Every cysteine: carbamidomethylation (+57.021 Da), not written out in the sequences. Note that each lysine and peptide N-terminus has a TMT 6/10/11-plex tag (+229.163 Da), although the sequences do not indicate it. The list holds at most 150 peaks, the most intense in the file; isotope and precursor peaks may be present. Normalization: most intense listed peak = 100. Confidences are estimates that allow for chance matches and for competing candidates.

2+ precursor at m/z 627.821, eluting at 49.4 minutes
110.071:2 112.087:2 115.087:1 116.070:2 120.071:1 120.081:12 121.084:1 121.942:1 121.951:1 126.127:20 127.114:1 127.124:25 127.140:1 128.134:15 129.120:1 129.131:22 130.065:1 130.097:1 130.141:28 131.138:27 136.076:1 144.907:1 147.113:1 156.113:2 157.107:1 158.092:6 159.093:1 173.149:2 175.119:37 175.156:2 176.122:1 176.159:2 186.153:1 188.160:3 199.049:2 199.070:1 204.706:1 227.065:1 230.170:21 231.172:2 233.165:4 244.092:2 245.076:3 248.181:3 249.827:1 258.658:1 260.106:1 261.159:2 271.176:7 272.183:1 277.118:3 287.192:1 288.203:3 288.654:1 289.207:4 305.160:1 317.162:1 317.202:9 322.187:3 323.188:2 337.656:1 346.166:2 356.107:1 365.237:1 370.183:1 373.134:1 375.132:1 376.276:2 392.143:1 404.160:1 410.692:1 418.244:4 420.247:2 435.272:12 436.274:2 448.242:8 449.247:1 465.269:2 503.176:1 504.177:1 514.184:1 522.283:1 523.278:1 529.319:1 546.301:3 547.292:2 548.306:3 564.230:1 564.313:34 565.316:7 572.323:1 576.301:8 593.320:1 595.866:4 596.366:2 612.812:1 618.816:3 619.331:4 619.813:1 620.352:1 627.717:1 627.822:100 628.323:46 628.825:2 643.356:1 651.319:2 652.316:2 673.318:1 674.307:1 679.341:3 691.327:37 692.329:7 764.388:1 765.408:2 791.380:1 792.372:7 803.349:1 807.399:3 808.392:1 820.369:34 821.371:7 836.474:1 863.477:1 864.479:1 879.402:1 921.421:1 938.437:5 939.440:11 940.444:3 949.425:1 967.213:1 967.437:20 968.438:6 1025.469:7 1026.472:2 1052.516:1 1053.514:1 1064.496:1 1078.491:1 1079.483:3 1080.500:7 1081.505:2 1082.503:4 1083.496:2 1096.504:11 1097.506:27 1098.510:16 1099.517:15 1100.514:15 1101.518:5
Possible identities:
  SMQDEFIR (confidence 99%)
Modifications: only the fixed ones
Molecular formula: C51[13C]4H88N13[15N]O17S
Theoretical neutral mass: 1253.6277 Da
Observed mass: 1253.627 Da
Order taken from the database: none
Annotated peaks: {"175.119": "y1", "288.203": "y2", "435.272": "y3", "564.313": "y4", "679.341": "y5", "807.399": "y6", "938.437": "y7", "317.202": "b1", "448.242": "b2", "576.301": "b3", "691.327": "b4", "820.369": "b5", "967.437": "b6", "157.107": "y1-H2O", "158.092": "y1-NH3", "271.176": "y2-NH3", "418.244": "y3-NH3", "546.301": "y4-H2O", "547.292": "y4-NH3", "921.421": "y7-NH3", "673.318": "b4-H2O", "674.307": "b4-NH3", "803.349": "b5-NH3", "949.425": "b6-H2O", "289.207": "a1", "420.247": "a2", "548.306": "a3", "792.372": "a5", "939.440": "a6", "618.816": "p-H2O++", "627.822": "p++", "227.065": "int. DE-H2O", "233.165": "int. FI-CO", "244.092": "int. QD", "245.076": "int. DE", "260.106": "int. MQ", "261.159": "int. FI", "277.118": "int. EF", "373.134": "int. QDE", "375.132": "int. MQD", "392.143": "int. DEF", "504.177": "int. MQDE", "112.087": "imm R-NH3", "120.081": "imm F", "230.170": "whole tag", "126.127": "tag reporter", "127.124": "tag reporter", "127.140": "tag reporter", "128.134": "tag reporter", "129.131": "tag reporter", "130.141": "tag reporter", "131.138": "tag reporter", "121.084": "imm F iso1", "176.122": "y1 iso1", "231.172": "whole tag iso1", "436.274": "y3 iso1", "449.247": "b2 iso1", "565.316": "y4 iso1", "628.323": "p++ iso1", "628.825": "p++ iso2", "692.329": "b4 iso1", "821.371": "b5 iso1", "940.444": "a6 iso1", "968.438": "b6 iso1"}

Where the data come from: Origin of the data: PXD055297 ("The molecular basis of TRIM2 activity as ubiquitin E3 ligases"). Species in the dataset: Homo sapiens and Mus musculus. The study identifies ubiquitination substrates of the E3 ligase TRIM2 with ubiquitin-specific proximity labelling and TMT proteomics in transfected HEK293-T cells, maps TMEM106B ubiquitination sites and interactors, and profiles the full proteome of wild type versus TRIM2/TRIM3 double knockout mouse stem cell-derived neurons. Sample conditions: method: TMT isobaric labelling, high pH reversed-phase fractionation, nanoLC-MS/MS DDA; fraction: fraction 7. Cleaved with trypsin. For these spectra the fragmentation method was HCD.